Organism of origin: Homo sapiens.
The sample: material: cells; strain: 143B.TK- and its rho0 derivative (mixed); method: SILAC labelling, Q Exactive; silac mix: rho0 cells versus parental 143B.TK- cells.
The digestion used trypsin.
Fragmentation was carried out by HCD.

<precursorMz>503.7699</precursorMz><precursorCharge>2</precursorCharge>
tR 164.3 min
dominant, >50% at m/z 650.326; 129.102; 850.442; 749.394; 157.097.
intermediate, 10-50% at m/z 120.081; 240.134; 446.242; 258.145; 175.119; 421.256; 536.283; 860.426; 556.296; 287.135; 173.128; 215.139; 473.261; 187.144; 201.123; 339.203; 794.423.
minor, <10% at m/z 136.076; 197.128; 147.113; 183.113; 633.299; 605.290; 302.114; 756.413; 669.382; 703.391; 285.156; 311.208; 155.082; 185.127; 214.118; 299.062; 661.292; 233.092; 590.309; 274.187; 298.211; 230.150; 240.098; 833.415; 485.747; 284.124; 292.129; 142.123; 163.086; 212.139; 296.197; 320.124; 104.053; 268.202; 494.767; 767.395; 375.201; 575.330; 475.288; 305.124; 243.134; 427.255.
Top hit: (carb)-LTVNDFVR
Conf.: 0.99
Mods: carbamylation on the N-terminus
Molecular formula: C44H71N13O14
Calculated mass: 1005.5243 Da
Cleavages seen: 7 of 7
Identified fragments:
y5: 650.326
a1: 129.102
y7: 850.442
y6: 749.394
b1: 157.097
imm. F: 120.081
b2-H2O: 240.134
b2: 258.145
y1: 175.119
y3: 421.256
y4: 536.283
int. TV-CO: 173.128
int. TV: 201.123
b3-H2O: 339.203
int. TV-H2O: 183.113
y5-NH3: 633.299
int. VN: 214.118
y2: 274.187
a2: 230.150
y7-NH3: 833.415
prec-H2O++: 494.767
y6++: 375.201